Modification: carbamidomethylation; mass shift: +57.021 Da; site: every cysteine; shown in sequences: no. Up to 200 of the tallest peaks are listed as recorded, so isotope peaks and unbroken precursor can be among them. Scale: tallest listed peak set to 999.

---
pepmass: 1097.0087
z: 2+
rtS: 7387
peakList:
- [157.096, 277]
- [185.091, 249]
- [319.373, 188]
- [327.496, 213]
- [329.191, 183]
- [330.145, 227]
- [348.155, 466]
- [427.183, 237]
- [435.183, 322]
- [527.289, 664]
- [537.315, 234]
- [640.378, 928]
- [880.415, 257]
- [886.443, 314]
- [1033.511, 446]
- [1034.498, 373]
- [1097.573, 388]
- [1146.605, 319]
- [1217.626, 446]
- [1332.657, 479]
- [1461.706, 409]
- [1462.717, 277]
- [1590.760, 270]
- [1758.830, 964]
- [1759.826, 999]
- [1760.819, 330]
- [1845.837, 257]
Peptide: SPYSPAEEDALFMDLPTGPR (prob. 0.99)
Elemental formula: C97H145N23O33S
Precursor mass error: -3.1 ppm
Share of listed intensity explained: 85%
Backbone bonds with an ion: 13 of 19
Protein: Pleckstrin homology domain-containing family A member 7 (PLEKHA7, Q6IQ23)
Position in protein: 363-382
Protein's organism: Homo sapiens
Observed mass: 2192.003 Da
Peak identities:
329.191 → y3
527.289 → y5
640.378 → y6
886.443 → y8
1033.511 → y9
1146.605 → y10
1217.626 → y11
1332.657 → y12
1461.706 → y13
1590.760 → y14
1758.830 → y16
1845.837 → y17
185.091 → b2
348.155 → b3
435.183 → b4
330.145 → b3-18
157.096 → a2
427.183 → internal-PAEE
1462.717 → y13 M+1
1759.826 → y16 M+1
1760.819 → y16 M+2

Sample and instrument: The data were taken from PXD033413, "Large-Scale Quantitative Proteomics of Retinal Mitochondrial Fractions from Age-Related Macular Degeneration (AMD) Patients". Species: Homo sapiens. Conditions of this sample: material: retinal pigment epithelium, organelle-enriched fraction; clinical group: early AMD (Minnesota Grading System stage 2). Digestion: trypsin. The instrument was Orbitrap Fusion Lumos.